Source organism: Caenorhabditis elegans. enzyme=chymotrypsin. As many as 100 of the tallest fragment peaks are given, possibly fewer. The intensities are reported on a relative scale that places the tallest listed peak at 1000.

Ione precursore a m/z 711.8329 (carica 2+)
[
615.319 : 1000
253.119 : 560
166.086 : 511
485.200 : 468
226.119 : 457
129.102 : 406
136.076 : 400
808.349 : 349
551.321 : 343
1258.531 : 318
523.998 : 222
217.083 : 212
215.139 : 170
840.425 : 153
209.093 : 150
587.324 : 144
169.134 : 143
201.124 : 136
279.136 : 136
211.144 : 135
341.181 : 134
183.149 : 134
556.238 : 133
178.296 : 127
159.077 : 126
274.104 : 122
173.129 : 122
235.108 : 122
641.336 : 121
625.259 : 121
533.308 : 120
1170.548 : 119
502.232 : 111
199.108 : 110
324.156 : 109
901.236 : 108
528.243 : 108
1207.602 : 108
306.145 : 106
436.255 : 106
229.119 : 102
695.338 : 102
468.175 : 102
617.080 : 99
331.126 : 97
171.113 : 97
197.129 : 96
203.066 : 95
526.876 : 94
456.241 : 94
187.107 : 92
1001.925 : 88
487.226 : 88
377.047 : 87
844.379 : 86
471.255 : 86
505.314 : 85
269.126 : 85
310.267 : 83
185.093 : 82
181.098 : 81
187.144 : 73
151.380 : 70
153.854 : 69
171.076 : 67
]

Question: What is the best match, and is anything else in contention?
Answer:
  KM[Oxidation]EPLPQGSDASF: confident

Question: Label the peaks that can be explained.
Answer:
166.086 y1
235.108 y2-H2O
253.119 y2
274.104 SDA internal
306.145 y3-H2O
324.156 y3
331.126 GSDA internal
341.181 b3-CH4SO
436.255 PLPQ internal
485.200 PQGSD internal
487.226 M[Oxidation]EPL internal
502.232 b4
551.321 b5-CH4SO
556.238 PQGSDA internal
587.324 a5
615.319 b5
695.338 b6-NH3
808.349 y8
840.425 b7
1170.548 b11

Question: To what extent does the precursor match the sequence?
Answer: The calculated value is m/z 711.8321, and the resulting error is +1.1 ppm.

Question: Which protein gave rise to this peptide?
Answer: HORMA domain-containing protein (him-3, G5EBG0), residues 178 to 190.

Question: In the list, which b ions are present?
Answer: b4, b5, b7 and b11.

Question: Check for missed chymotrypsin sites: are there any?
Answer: No, none.